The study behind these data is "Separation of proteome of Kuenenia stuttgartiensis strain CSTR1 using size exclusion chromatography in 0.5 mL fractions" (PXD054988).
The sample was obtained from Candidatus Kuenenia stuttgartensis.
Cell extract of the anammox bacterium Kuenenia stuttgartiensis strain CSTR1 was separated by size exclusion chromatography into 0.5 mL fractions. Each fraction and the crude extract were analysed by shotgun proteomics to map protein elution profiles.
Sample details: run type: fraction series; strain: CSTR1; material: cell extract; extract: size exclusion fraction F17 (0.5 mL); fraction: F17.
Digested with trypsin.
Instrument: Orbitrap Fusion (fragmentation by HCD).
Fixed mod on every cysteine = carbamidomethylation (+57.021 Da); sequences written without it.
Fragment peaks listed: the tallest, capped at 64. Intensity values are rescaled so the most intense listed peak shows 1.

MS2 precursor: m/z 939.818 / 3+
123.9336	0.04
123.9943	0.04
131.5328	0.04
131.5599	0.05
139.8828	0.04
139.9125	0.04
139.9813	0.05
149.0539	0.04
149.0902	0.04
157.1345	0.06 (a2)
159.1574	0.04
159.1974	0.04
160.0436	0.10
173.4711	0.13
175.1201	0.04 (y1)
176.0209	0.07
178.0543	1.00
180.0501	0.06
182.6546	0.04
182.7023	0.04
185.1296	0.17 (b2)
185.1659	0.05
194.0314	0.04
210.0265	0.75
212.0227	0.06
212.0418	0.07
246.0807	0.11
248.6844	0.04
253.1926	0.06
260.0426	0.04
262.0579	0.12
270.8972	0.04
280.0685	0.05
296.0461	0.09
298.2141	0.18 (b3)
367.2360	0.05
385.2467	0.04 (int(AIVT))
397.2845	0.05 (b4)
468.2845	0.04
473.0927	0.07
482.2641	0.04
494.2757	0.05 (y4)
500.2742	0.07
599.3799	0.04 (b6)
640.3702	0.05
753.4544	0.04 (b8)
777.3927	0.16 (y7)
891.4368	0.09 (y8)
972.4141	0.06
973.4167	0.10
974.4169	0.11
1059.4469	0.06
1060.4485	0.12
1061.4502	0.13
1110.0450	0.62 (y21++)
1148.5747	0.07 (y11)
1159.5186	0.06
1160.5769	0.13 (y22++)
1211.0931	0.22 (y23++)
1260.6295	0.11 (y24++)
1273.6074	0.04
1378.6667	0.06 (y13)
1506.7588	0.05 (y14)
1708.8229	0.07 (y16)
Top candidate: IAIVTTPGGWISDKTESGINPGEGYVR
ID confidence: almost certain, 99%
PTMs: none
Theoretical neutral mass: 2816.4345 Da
Cleavages seen: 14 of 26
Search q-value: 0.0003
Protein match: LL-diaminopimelate aminotransferase (dapC, Q1Q3U7)
Residues whose order the peaks leave open: I1-A2, P7-G8, G9-I11, S12-D13, T15-E16, S17-I19, P21-E23, G24-V26